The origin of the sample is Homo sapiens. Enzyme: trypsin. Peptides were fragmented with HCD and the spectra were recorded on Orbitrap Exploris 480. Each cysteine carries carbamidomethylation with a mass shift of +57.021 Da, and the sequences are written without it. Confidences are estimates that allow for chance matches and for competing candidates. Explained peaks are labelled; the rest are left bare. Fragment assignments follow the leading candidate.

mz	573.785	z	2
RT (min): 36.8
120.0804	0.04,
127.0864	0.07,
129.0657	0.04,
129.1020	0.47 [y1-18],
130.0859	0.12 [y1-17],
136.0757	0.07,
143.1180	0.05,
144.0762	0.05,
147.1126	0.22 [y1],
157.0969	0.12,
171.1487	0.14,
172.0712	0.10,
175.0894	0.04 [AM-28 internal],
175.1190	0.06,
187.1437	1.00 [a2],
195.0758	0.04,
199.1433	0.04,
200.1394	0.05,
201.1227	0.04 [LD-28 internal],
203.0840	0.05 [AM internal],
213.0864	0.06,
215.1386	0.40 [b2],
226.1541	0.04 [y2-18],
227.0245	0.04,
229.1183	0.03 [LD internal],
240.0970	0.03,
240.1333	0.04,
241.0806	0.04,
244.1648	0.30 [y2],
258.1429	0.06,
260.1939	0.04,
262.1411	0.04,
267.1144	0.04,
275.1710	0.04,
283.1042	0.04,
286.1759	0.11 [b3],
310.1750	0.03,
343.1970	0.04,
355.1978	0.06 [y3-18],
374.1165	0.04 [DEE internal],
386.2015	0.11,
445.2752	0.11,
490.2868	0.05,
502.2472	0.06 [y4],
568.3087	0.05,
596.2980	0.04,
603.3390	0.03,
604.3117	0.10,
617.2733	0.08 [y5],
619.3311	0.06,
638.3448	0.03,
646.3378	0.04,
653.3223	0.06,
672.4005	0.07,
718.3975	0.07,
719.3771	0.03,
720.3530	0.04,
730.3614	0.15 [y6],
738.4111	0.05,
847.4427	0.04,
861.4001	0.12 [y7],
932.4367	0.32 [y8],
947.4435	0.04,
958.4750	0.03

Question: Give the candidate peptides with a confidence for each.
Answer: TLAMLDEEPK (90%)

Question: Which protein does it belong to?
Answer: Replication factor C subunit 1 (RFC1, P35251), residues 228 to 237.

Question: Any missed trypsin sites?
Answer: Zero missed sites.